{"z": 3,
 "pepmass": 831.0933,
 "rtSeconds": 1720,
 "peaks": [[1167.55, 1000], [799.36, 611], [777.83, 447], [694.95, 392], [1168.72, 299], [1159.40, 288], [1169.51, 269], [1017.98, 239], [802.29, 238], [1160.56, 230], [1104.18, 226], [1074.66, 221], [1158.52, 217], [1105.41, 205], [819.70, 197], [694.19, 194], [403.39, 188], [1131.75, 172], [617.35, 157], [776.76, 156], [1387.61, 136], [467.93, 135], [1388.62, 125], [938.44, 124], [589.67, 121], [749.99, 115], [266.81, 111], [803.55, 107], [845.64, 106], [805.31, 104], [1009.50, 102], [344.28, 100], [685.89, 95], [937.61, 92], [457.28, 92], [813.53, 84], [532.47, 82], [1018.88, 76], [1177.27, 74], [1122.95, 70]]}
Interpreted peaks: y2^2 at 266.81; y5 at 805.31; y5^2 at 403.39; y6^2 at 467.93; y8 at 1177.27; y10 at 1387.61; y10^2 at 694.19; y13^2 at 845.64; y15^2 at 938.44; y16^2 at 1017.98; y17^2 at 1074.66; b1 at 344.28; b2 at 457.28; b3 at 617.35; b5 at 802.29; y2 or y7^2 at 532.47; y8-H2O or b17^2 at 1159.40; y10 M+1 at 1388.62
Possible sequences: {"[TMT6plex]-NLC[Carbamidomethyl]GQSSQPLNEEGSEK[TMT6plex]R": "99%"}
Mods: a TMT 6/10/11-plex tag on the N-terminus, carbamidomethylation on C3 and a TMT 6/10/11-plex tag on K17
Chemical formula: C96[13C]8H173N29[15N]2O37S
Calculated mass: 2490.2538 Da
Error: +1.7 ppm
Cleavages seen: 9 of 17
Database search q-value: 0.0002
Protein match: Transmembrane protein 176B (TMEM176B, Q3YBM2)
Location: 231-248
Order not fixed by the main ion series: G4-Q5, S6-Q8, P9-L10, N11-E12, G14-E16, K17-R18

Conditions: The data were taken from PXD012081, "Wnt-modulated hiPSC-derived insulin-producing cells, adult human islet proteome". Species of origin: Homo sapiens. The proteins underwent trypsin digestion. Fragmentation: CID; instrument: Orbitrap Fusion. MS2 resolution: low (0.5 m/z tolerance).